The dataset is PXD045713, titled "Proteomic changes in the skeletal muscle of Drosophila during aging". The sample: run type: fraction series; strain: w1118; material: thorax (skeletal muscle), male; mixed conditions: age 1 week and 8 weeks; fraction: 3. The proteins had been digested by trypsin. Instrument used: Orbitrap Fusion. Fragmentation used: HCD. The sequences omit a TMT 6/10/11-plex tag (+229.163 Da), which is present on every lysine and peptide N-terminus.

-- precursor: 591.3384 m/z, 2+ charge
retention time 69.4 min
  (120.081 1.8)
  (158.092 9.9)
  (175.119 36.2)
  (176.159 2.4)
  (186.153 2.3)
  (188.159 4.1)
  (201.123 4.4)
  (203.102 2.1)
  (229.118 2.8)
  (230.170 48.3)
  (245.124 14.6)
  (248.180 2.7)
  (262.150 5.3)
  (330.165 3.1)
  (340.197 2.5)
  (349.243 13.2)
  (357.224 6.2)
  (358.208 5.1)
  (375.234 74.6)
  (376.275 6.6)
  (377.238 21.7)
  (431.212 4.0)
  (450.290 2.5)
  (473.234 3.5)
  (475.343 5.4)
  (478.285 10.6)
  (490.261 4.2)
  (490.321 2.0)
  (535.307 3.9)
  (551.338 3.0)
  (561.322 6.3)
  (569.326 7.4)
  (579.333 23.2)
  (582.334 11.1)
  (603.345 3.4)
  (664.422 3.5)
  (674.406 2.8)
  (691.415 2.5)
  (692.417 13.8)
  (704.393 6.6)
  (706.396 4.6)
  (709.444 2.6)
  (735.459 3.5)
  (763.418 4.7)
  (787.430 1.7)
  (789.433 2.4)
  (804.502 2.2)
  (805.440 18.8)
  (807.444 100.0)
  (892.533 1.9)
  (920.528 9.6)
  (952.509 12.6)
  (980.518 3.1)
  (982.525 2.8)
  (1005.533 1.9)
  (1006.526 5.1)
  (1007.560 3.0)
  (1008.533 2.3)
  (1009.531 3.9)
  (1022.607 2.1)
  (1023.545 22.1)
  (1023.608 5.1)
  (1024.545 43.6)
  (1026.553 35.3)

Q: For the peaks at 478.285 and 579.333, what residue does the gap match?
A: Delta = 101.048; match: threonine (T) (residue mass 101.048).

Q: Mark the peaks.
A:
120.081: imm(F)
158.092: y1-NH3
175.119: y1
201.123: internal LS
203.102: internal TT
229.118: internal LD
230.170: whole tag
245.124: y2-NH3
262.150: y2
330.165: internal TLD
349.243: a1
357.224: y3-H2O
358.208: y3-NH3
375.234: y3
377.238: b1
431.212: internal TTLD
450.290: a2
473.234: y4-NH3
478.285: b2
490.261: y4
551.338: a3
561.322: b3-H2O
579.333: b3
582.334: precursor-H2O++
603.345: y5
664.422: a4
674.406: b4-H2O
692.417: b4
704.393: y6
787.430: y7-H2O
789.433: b5-H2O
805.440: y7
807.444: b5
892.533: a6
920.528: b6
1007.560: b7

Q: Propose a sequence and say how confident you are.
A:
1. FTTLDLSR (99%)

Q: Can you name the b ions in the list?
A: b1, b2, b3, b4, b5, b6 and b7.